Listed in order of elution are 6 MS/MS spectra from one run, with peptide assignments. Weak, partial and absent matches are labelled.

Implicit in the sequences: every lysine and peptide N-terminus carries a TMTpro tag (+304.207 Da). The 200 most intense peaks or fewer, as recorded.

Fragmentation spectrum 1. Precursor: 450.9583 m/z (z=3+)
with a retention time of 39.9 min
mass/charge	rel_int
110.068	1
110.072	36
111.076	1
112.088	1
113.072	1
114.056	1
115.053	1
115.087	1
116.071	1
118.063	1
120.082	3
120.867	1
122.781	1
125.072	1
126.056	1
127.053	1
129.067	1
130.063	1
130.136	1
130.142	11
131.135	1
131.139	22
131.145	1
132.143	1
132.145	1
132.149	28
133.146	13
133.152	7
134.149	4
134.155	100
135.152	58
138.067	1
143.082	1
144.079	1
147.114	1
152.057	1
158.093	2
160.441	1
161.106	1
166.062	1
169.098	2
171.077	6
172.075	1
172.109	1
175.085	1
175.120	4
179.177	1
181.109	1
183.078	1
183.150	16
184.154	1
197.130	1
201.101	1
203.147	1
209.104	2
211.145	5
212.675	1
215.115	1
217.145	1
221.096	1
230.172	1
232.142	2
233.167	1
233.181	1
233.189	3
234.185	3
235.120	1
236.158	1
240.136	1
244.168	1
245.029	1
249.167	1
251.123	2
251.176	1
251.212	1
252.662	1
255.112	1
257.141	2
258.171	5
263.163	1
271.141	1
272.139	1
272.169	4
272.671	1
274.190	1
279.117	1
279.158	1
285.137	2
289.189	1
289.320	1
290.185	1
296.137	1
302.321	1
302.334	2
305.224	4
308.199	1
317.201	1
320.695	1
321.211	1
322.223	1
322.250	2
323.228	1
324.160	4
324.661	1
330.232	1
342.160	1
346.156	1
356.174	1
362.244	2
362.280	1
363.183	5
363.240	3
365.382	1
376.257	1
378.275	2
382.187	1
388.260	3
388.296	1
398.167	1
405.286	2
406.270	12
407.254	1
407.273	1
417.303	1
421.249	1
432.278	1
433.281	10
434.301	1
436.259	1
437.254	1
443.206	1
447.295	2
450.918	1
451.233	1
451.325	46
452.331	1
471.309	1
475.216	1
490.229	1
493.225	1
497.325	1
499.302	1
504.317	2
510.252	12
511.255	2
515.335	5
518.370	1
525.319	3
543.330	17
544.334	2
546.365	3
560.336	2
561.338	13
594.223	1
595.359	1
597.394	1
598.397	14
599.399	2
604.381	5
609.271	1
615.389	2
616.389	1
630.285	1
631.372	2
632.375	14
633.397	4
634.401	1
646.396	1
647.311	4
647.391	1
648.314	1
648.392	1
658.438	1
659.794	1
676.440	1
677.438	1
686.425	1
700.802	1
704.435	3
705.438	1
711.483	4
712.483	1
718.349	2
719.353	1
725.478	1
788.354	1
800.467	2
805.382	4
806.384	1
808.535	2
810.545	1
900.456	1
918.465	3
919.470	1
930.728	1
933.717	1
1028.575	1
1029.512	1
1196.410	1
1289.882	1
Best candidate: no reliable match

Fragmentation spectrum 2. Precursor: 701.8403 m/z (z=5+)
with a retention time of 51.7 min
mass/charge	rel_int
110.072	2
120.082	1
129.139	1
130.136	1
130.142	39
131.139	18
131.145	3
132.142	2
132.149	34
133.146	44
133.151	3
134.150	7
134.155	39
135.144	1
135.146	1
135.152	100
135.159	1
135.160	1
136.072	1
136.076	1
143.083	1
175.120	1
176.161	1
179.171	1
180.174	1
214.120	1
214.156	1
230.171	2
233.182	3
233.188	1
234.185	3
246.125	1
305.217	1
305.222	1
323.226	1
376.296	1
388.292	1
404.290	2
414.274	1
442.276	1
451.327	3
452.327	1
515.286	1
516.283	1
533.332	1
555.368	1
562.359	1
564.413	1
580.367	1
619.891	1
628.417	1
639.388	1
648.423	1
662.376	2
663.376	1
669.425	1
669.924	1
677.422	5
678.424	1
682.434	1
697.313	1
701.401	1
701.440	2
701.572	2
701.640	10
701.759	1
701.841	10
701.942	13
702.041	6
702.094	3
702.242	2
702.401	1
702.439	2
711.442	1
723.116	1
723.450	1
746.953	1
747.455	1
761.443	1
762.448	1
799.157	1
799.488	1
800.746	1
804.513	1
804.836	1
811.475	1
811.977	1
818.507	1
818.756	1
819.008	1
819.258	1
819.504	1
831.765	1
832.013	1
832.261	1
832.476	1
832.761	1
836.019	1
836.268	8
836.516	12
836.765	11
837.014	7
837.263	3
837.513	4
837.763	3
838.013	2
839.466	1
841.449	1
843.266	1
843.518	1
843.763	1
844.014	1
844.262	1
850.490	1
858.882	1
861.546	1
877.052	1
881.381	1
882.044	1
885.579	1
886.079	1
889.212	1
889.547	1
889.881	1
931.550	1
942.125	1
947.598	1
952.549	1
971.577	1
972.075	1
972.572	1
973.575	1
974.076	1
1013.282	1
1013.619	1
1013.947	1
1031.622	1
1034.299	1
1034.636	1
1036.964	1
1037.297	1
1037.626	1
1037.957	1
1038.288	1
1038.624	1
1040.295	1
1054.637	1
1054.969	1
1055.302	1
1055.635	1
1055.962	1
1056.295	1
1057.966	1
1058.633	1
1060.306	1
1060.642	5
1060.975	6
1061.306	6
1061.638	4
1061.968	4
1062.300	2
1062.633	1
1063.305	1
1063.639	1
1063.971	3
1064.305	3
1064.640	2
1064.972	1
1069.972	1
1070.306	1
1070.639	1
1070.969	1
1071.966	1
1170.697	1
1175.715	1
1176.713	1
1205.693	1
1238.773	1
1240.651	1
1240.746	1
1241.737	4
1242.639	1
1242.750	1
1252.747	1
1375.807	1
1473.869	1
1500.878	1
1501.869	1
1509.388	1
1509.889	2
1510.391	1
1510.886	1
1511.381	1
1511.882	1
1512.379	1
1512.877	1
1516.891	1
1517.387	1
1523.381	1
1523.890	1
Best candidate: VEEVAVKEEIKVEKPEK isolated at M+1
Certainty: 99%
Labelled peaks: 129.139 reporter ion, 130.136 reporter ion, 130.142 reporter ion, 131.139 reporter ion, 131.145 reporter ion, 132.142 reporter ion, 132.149 reporter ion, 133.146 reporter ion, 133.151 reporter ion, 134.150 reporter ion, 134.155 reporter ion, 135.144 reporter ion, 135.146 reporter ion, 135.152 reporter ion, 135.159 reporter ion, 135.160 reporter ion, 305.217 intact tag, 376.296 a1, 404.290 b1, 451.327 y1, 452.327 y1 M+1, 533.332 b2, 555.368 y4 2+, 562.359 y2-H2O, 580.367 y2, 619.891 y5 2+, 628.417 y8 3+, 662.376 b3, 663.376 b3 M+1, 669.425 y6 2+, 669.924 y6 2+ M+1, 677.422 y3, 678.424 y3 M+1, 682.434 b7 2+, 701.640 parent 5+, 701.841 parent 5+ M+1, 702.041 parent 5+ M+2, 702.242 parent 5+ M+3, 723.116 b11 3+, 723.450 b11 3+ M+1, 746.953 b8 2+, 747.455 b8 2+ M+1, 761.443 b4, 762.448 b4 M+1, 799.157 b13 3+, 799.488 b13 3+ M+1, 811.475 b9 2+, 811.977 b9 2+ M+1, 832.476 b5, 885.579 y7 2+, 886.079 y7 2+ M+1, 931.550 b6, 942.125 y8 2+, 1034.299 y16 3+, 1034.636 y16 3+ M+1, 1238.773 y5

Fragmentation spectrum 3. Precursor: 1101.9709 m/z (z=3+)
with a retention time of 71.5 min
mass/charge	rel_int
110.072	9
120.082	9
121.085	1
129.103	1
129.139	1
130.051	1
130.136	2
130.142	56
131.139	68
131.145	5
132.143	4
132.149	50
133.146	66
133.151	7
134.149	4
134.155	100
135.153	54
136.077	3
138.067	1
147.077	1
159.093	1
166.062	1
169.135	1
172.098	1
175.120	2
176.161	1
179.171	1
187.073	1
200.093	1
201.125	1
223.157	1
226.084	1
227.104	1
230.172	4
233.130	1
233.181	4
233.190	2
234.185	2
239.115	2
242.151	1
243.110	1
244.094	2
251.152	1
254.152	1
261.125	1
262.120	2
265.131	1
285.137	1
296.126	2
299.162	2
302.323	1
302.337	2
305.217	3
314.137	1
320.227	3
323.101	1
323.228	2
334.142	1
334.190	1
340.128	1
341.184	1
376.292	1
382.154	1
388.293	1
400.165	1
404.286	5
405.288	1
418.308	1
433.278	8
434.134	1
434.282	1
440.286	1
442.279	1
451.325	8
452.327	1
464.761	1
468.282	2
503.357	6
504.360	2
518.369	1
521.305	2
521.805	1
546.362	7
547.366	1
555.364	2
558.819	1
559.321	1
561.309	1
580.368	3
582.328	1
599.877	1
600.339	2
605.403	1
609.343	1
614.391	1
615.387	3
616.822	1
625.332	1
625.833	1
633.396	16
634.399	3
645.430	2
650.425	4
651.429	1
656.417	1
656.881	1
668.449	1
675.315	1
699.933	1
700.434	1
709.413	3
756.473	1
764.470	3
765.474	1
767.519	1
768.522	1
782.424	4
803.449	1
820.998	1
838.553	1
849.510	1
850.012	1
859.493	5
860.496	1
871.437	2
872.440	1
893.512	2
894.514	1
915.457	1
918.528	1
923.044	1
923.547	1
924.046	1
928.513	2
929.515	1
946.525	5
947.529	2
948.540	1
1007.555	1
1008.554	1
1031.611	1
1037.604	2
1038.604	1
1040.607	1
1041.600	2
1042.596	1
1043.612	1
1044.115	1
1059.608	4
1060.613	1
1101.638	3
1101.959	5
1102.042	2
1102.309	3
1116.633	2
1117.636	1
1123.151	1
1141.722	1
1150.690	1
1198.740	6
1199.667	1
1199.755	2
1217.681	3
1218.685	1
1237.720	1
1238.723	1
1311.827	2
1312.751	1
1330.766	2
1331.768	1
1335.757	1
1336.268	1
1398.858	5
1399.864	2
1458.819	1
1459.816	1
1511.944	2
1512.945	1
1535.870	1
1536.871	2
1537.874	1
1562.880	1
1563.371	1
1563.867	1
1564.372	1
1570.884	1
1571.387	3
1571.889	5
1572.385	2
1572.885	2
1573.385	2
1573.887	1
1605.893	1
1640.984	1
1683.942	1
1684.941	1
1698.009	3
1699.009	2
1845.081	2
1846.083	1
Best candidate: QLSPESLGTLQFGELSLGKEEK isolated at M+1
Certainty: 99%
Labelled peaks: 120.082 imm. F, 121.085 imm. F M+1, 129.139 reporter ion, 130.136 reporter ion, 130.142 reporter ion, 131.139 reporter ion, 131.145 reporter ion, 132.143 reporter ion, 132.149 reporter ion, 133.146 reporter ion, 133.151 reporter ion, 134.149 reporter ion, 134.155 reporter ion, 135.153 reporter ion, 187.073 int. GE, 201.125 int. LS, 227.104 int. PE, 242.151 int. LQ, 296.126 int. SPE-H2O, 305.217 intact tag, 314.137 int. SPE, 334.142 int. FGE, 433.278 b1, 434.282 b1 M+1, 451.325 y1, 452.327 y1 M+1, 518.369 a2, 546.362 b2, 547.366 b2 M+1, 580.368 y2, 599.877 y5 2+, 605.403 a3, 615.387 b3-H2O, 633.396 b3, 634.399 b3 M+1, 656.417 y6 2+, 699.933 y7 2+, 700.434 y7 2+ M+1, 709.413 y3, 756.473 y8 2+, 820.998 y9 2+, 849.510 y10 2+, 850.012 y10 2+ M+1, 859.493 b5, 860.496 b5 M+1, 918.528 a6, 923.044 y11 2+, 923.547 y11 2+ M+1, 924.046 y11 2+ M+2, 928.513 b6-H2O, 929.515 b6-H2O M+1, 946.525 b6, 947.529 b6 M+1, 948.540 b6 M+2, 1031.611 a7, 1041.600 b7-H2O, 1042.596 b7-H2O M+1, 1043.612 y13 2+, 1044.115 y13 2+ M+1, 1059.608 b7, 1060.613 b7 M+1, 1101.638 parent 3+, 1116.633 b8, 1117.636 b8 M+1, 1141.722 y4, 1198.740 y5, 1199.667 b9-H2O, 1217.681 b9, 1218.685 b9 M+1, 1311.827 y6, 1312.751 b10-H2O, 1330.766 b10, 1331.768 b10 M+1, 1335.757 y19 2+, 1336.268 y19 2+ M+1, 1398.858 y7, 1399.864 y7 M+1, 1458.819 b11, 1459.816 b11 M+1, 1511.944 y8, 1512.945 y8 M+1, 1605.893 b12, 1640.984 y9, 1698.009 y10, 1699.009 y10 M+1, 1845.081 y11, 1846.083 y11 M+1

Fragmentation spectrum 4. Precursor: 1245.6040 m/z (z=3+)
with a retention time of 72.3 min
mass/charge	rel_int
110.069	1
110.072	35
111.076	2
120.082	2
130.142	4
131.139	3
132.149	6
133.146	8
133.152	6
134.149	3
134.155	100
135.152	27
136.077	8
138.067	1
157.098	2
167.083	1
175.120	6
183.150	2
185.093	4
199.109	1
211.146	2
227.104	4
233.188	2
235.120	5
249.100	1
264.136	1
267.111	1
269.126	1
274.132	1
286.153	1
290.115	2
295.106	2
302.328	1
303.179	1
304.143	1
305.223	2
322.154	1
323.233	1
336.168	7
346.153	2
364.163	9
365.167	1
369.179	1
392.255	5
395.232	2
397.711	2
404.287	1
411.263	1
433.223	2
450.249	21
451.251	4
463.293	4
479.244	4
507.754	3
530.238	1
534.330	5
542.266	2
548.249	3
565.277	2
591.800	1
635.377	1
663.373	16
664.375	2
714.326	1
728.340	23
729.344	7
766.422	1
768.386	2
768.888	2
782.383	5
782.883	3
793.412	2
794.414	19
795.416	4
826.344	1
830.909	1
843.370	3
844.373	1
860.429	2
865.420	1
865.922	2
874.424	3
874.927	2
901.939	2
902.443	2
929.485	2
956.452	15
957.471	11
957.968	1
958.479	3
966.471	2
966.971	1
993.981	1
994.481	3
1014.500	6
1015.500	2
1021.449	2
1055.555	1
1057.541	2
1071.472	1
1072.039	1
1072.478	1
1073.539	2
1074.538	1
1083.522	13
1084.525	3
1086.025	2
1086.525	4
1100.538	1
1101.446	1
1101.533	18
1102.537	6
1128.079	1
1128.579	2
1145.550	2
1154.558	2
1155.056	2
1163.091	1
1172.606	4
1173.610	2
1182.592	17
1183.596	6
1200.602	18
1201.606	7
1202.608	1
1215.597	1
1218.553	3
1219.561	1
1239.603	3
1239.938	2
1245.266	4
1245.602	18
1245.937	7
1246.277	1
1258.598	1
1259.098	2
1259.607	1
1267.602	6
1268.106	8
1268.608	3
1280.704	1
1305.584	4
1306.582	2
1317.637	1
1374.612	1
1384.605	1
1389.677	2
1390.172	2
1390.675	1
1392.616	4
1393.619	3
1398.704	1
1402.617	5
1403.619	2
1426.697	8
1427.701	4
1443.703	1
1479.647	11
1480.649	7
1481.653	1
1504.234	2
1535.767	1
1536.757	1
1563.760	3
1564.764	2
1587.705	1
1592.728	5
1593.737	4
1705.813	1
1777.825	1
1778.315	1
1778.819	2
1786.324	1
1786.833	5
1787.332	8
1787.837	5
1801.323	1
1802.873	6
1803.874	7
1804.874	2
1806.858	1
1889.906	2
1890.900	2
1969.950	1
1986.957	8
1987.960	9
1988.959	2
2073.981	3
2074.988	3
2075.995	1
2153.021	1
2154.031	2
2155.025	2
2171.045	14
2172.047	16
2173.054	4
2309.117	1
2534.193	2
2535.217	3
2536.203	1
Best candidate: SAAEMYGSVPEHPSPSPLLSSSFDLDYDFQR isolated at M+1
Certainty: 99%
Labelled peaks: 110.072 imm. H, 111.076 imm. H M+1, 120.082 imm. F, 130.142 reporter ion, 131.139 reporter ion, 132.149 reporter ion, 133.146 reporter ion, 133.152 reporter ion, 134.149 reporter ion, 134.155 reporter ion, 135.152 reporter ion, 136.077 imm. Y, 157.098 int. PS-CO, 167.083 int. PS-H2O, 175.120 y1, 183.150 int. PL-CO, 185.093 int. PS, 199.109 int. PE-CO, 211.146 int. PL, 227.104 int. PE, 235.120 int. HP, 249.100 int. EH-H2O, 267.111 int. EH, 286.153 y2-NH3, 303.179 y2, 304.143 int. HPS-H2O, 322.154 int. HPS, 346.153 int. PEH-H2O, 364.163 int. PEH, 365.167 int. PEH M+1, 369.179 int. PSPS, 392.255 b1, 395.232 int. PSPL, 411.263 int. SPLL, 433.223 y3-NH3, 450.249 y3, 451.251 y3 M+1, 463.293 b2, 534.330 b3, 548.249 y4-NH3, 565.277 y4, 635.377 a4, 663.373 b4, 664.375 b4 M+1, 728.340 y5, 729.344 y5 M+1, 782.383 b12 2+, 782.883 b12 2+ M+1, 794.414 b5, 795.416 b5 M+1, 826.344 y6-NH3, 830.909 b13 2+, 843.370 y6, 844.373 y6 M+1, 865.420 b14-H2O 2+, 865.922 b14-H2O 2+ M+1, 874.424 b14 2+, 874.927 b14 2+ M+1, 901.939 y15 2+, 902.443 y15 2+ M+1, 929.485 a6, 956.452 y7, 957.471 b6, 958.479 b6 M+1, 966.471 b16 2+, 966.971 b16 2+ M+1, 993.981 y17 2+, 994.481 y17 2+ M+1, 1014.500 b7, 1015.500 b7 M+1, 1071.472 y8, 1072.478 y8 M+1, 1073.539 a8, 1074.538 a8 M+1, 1083.522 b8-H2O, 1084.525 b8-H2O M+1, 1086.025 y19 2+, 1086.525 y19 2+ M+1, 1101.533 b8, 1102.537 b8 M+1, 1128.079 b19 2+, 1128.579 b19 2+ M+1, 1145.550 y20-H2O 2+, 1154.558 y20 2+, 1155.056 y20 2+ M+1, 1172.606 a9, 1173.610 a9 M+1, 1182.592 b9-H2O, 1183.596 b9-H2O M+1, 1200.602 b9, 1201.606 b9 M+1, 1202.608 b9 M+2, 1218.553 y9, 1219.561 y9 M+1, 1239.603 parent-NH3 3+, 1239.938 parent-NH3 3+ M+1, 1245.266 parent 3+, 1245.602 parent 3+ M+1, 1245.937 parent 3+ M+2, 1246.277 parent 3+ M+3, 1258.598 y22-H2O 2+, 1259.098 y22-H2O 2+ M+1, 1259.607 y22-H2O 2+ M+2, 1267.602 y22 2+, 1268.106 y22 2+ M+1, 1268.608 y22 2+ M+2, 1305.584 y10, 1306.582 y10 M+1, 1374.612 y11-H2O, 1389.677 b24 2+, 1390.172 b24 2+ M+1, 1390.675 b24 2+ M+2, 1392.616 y11, 1393.619 y11 M+1, 1398.704 a11, 1426.697 b11, 1427.701 b11 M+1, 1479.647 y12, 1480.649 y12 M+1, 1481.653 y12 M+2, 1535.767 a12, 1536.757 a12 M+1, 1563.760 b12, 1564.764 b12 M+1, 1592.728 y13, 1593.737 y13 M+1, 1705.813 y14, 1802.873 y15, 1803.874 y15 M+1, 1804.874 y15 M+2, 1889.906 y16, 1890.900 y16 M+1, 1969.950 y17-NH3, 1986.957 y17, 1987.960 y17 M+1, 1988.959 y17 M+2, 2073.981 y18, 2074.988 y18 M+1, 2075.995 y18 M+2, 2153.021 y19-H2O, 2154.031 y19-NH3, 2155.025 y19-NH3 M+1, 2171.045 y19, 2172.047 y19 M+1, 2173.054 y19 M+2, 2534.193 y22, 2535.217 y22 M+1, 2536.203 y22 M+2

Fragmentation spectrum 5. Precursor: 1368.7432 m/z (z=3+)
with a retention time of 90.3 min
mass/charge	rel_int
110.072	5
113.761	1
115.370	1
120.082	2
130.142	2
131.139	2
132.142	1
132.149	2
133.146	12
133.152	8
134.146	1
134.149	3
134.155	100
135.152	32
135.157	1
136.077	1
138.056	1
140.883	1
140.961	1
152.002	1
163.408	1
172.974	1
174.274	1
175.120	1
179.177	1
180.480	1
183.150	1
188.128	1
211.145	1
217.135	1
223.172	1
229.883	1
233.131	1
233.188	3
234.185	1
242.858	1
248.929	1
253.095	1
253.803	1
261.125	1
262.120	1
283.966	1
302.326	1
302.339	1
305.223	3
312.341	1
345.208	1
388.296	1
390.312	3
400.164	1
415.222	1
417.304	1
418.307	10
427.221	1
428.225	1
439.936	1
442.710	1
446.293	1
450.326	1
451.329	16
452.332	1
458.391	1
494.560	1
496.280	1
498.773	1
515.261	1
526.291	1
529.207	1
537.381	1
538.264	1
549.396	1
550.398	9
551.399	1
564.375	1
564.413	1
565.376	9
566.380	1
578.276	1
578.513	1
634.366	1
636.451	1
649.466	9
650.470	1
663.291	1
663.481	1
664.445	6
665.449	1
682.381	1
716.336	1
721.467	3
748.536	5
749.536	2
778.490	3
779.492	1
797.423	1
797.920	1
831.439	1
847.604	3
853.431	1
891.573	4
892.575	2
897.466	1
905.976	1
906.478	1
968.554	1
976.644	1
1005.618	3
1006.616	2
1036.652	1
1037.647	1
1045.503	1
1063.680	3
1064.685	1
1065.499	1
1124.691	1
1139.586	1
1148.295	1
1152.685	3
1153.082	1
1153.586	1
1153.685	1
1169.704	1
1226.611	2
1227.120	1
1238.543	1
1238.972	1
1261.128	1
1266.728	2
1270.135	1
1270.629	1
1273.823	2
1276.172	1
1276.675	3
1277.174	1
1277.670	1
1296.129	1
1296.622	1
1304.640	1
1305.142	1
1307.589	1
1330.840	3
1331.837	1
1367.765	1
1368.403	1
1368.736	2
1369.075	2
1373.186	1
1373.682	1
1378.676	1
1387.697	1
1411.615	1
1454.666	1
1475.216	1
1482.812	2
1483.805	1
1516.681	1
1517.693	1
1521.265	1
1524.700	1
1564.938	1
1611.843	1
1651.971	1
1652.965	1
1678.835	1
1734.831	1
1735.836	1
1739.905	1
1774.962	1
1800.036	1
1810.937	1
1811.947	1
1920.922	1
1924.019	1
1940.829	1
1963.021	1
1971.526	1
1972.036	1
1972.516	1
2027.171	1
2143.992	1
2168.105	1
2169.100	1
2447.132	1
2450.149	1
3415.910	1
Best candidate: LFVGGLNFNTDEQALEDHFSSFGPISEVVVVK isolated at M+1
Certainty: 99%
Labelled peaks: 110.072 imm. H, 120.082 imm. F, 130.142 reporter ion, 131.139 reporter ion, 132.142 reporter ion, 132.149 reporter ion, 133.146 reporter ion, 133.152 reporter ion, 134.146 reporter ion, 134.149 reporter ion, 134.155 reporter ion, 135.152 reporter ion, 135.157 reporter ion, 183.150 int. PI-CO, 211.145 int. PI, 253.095 int. DH, 262.120 int. NF, 390.312 a1, 400.164 int. DHF, 415.222 int. SEVV, 418.307 b1, 427.221 int. PISE, 451.329 y1, 452.332 y1 M+1, 526.291 int. PISEV, 529.207 int. EDHF, 537.381 a2, 550.398 y2, 551.399 y2 M+1, 565.376 b2, 566.380 b2 M+1, 636.451 a3, 649.466 y3, 650.470 y3 M+1, 664.445 b3, 665.449 b3 M+1, 721.467 b4, 748.536 y4, 749.536 y4 M+1, 778.490 b5, 779.492 b5 M+1, 847.604 y5, 891.573 b6, 892.575 b6 M+1, 968.554 y15 2+, 976.644 y6, 1005.618 b7, 1006.616 b7 M+1, 1063.680 y7, 1064.685 y7 M+1, 1124.691 a8, 1152.685 b8, 1153.082 b18 2+, 1153.586 b18 2+ M+1, 1153.685 b8 M+1, 1226.611 b19 2+, 1227.120 b19 2+ M+1, 1261.128 b20-H2O 2+, 1266.728 b9, 1270.135 b20 2+, 1270.629 b20 2+ M+1, 1273.823 y9, 1304.640 b21-H2O 2+, 1305.142 b21-H2O 2+ M+1, 1330.840 y10, 1331.837 y10 M+1, 1368.403 parent 3+, 1368.736 parent 3+ M+1, 1369.075 parent 3+ M+2, 1378.676 b22-NH3 2+, 1482.812 b11, 1483.805 b11 M+1, 1564.938 y12, 1611.843 b12, 1651.971 y13, 1652.965 y13 M+1, 1739.905 b13, 1810.937 b14, 1811.947 b14 M+1, 1924.019 b15, 2168.105 b17, 2169.100 b17 M+1

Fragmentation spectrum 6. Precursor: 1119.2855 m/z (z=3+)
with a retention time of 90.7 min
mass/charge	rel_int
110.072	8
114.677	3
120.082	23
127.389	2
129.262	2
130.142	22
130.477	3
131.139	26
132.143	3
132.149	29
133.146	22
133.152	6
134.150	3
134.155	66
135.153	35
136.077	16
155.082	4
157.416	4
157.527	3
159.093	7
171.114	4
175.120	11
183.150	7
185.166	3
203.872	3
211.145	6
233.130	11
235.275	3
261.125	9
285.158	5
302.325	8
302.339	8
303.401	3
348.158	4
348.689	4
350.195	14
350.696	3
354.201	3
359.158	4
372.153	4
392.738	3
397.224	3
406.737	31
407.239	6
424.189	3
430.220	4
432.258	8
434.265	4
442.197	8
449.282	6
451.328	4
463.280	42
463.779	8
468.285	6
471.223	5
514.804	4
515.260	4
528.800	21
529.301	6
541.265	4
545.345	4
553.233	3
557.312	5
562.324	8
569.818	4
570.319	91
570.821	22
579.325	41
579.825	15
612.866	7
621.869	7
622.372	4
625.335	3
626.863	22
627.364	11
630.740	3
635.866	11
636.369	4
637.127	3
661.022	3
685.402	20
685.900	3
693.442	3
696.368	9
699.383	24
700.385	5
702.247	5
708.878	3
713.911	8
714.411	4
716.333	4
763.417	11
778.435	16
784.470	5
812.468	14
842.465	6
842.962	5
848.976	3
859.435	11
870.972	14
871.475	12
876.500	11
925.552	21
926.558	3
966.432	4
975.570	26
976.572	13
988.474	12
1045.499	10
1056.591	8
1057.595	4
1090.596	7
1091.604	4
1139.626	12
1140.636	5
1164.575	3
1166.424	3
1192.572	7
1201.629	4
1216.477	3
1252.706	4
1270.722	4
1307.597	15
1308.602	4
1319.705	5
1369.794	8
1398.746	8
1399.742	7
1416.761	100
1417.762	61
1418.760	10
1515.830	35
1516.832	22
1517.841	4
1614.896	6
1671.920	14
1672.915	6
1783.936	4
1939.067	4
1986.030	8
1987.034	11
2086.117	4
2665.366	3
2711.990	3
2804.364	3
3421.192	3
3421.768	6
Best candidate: EQHLLMTLVGEQGVVPTQDVLSMLSGIR isolated at M+1
Certainty: 99%
Labelled peaks: 110.072 imm. H, 130.142 reporter ion, 131.139 reporter ion, 132.143 reporter ion, 132.149 reporter ion, 133.146 reporter ion, 133.152 reporter ion, 134.150 reporter ion, 134.155 reporter ion, 135.153 reporter ion, 171.114 int. GI, 175.120 y1, 285.158 int. QGV, 350.195 b3 2+, 350.696 b3 2+ M+1, 372.153 int. GEQG, 406.737 b4 2+, 407.239 b4 2+ M+1, 432.258 y4, 434.265 b1, 442.197 int. PTQD, 463.280 b5 2+, 463.779 b5 2+ M+1, 528.800 b6 2+, 529.301 b6 2+ M+1, 541.265 int. PTQDV, 545.345 y5, 562.324 b2, 570.319 b7-H2O 2+, 570.821 b7-H2O 2+ M+1, 579.325 b7 2+, 579.825 b7 2+ M+1, 626.863 b8-H2O 2+, 627.364 b8-H2O 2+ M+1, 635.866 b8 2+, 636.369 b8 2+ M+1, 685.402 b9 2+, 685.900 b9 2+ M+1, 699.383 b3, 700.385 b3 M+1, 708.878 y13 2+, 713.911 b10 2+, 714.411 b10 2+ M+1, 763.417 y7, 778.435 b11 2+, 784.470 a4, 812.468 b4, 842.465 b12 2+, 842.962 b12 2+ M+1, 870.972 b13 2+, 871.475 b13 2+ M+1, 876.500 y8, 925.552 b5, 926.558 b5 M+1, 975.570 y9, 976.572 y9 M+1, 1056.591 b6, 1057.595 b6 M+1, 1090.596 y10, 1091.604 y10 M+1, 1139.626 b7-H2O, 1140.636 b7-H2O M+1, 1201.629 y11-NH3, 1252.706 b8-H2O, 1270.722 b8, 1319.705 y12, 1369.794 b9, 1398.746 y13-H2O, 1399.742 y13-H2O M+1, 1416.761 y13, 1417.762 y13 M+1, 1418.760 y13 M+2, 1515.830 y14, 1516.832 y14 M+1, 1517.841 y14 M+2, 1614.896 y15, 1671.920 y16, 1672.915 y16 M+1, 1939.067 b15, 1986.030 y19, 1987.034 y19 M+1

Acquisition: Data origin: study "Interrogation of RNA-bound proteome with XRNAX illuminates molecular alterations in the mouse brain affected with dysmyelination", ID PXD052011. Species of origin: Mus musculus. Sample details: material: whole brain. The digesting enzyme was trypsin. Instrument: Q Exactive HF-X, HCD.